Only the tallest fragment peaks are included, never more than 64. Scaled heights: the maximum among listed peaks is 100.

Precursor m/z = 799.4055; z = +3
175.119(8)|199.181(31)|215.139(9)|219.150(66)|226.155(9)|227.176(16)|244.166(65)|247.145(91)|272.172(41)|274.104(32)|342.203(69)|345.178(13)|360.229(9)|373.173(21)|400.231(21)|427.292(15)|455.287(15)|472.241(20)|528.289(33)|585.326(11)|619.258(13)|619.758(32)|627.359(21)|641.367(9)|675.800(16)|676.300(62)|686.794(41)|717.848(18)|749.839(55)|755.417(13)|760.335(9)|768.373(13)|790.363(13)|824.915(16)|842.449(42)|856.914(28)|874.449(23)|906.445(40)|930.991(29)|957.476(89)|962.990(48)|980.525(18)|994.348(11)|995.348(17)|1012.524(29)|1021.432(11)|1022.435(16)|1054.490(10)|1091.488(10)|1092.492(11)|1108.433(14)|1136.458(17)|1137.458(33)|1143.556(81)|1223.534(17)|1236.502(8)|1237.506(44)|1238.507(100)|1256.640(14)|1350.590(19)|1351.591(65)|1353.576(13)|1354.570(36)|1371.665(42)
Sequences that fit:
1. TGDVVIVLTGWRPGSGYTNTM[+15.9949]R	fairly high, 90%
Theoretical neutral mass: 2395.1954 Da
Precursor mass error: -0.3 ppm
Explained intensity: 18%
Residues whose order the peaks leave open: T1-D3, L8-M21
Fragment ions: 175.12 [y1], 274.10 [b3], 345.18 [a4], 373.17 [b4], 472.24 [b5], 585.33 [b6], 824.92 [y15-CH4SO++], 856.91 [y15++], 874.45 [y16-CH4SO++], 906.45 [y16++], 930.99 [y17-CH4SO++], 962.99 [y17++], 980.53 [y18-CH4SO++], 1012.52 [y18++]

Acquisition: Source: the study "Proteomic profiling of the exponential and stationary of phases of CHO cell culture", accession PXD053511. This one is from Cricetulus griseus. Recorded for this sample: strain: CHO-K1GS (non-antibody producing); material: cell pellet; medium: CD FortiCHO with 4 mM L-glutamine; treatment: cycloheximide before harvest; dose: 100 µg/ml for 5 min; time: 96 h (exponential phase). Protease for the digest: trypsin. Note that the data were acquired on Orbitrap Eclipse with HCD fragmentation.